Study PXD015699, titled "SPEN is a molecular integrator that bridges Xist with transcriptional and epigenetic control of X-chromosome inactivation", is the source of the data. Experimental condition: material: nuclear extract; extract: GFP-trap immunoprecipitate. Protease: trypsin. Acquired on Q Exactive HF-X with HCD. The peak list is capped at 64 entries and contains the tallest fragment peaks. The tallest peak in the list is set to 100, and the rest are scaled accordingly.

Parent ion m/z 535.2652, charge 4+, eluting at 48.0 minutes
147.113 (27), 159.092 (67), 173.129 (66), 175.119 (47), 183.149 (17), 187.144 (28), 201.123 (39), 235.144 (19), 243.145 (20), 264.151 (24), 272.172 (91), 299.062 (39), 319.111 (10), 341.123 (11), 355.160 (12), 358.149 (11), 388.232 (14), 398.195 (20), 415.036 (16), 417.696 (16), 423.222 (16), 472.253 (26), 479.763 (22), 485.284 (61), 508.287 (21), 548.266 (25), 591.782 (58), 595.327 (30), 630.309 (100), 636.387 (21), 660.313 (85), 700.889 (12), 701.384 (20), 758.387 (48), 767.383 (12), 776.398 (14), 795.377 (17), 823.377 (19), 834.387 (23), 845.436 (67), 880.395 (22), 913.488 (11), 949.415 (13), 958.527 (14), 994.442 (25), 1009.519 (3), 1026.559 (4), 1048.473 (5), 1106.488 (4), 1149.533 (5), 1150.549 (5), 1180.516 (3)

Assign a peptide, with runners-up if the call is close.
SLRDMGYGNWISKPQEEK
Probability correct: 0.99

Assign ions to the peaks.
630.309: y5
660.313: b6
845.436: y7
159.092: W immonium
173.129: a2
201.123: b2
147.113: y1
472.253: b4
994.442: b9
479.763: y8^2
880.395: b8
823.377: b7
795.377: a7
423.222: y7^2
958.527: y8
355.160: int(PQE)
358.149: int(GNW)
1180.516: b10

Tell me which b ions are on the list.
b2, b4, b6, b7, b8, b9 and b10.

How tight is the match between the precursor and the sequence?
Against the calculated m/z of 535.2638, the error is +2.5 ppm.

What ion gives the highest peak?
m/z 630.309 is due to y5, that is, the last 5 residues (PQEEK), charge 1+.

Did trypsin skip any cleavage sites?
The peptide has 1, after R3.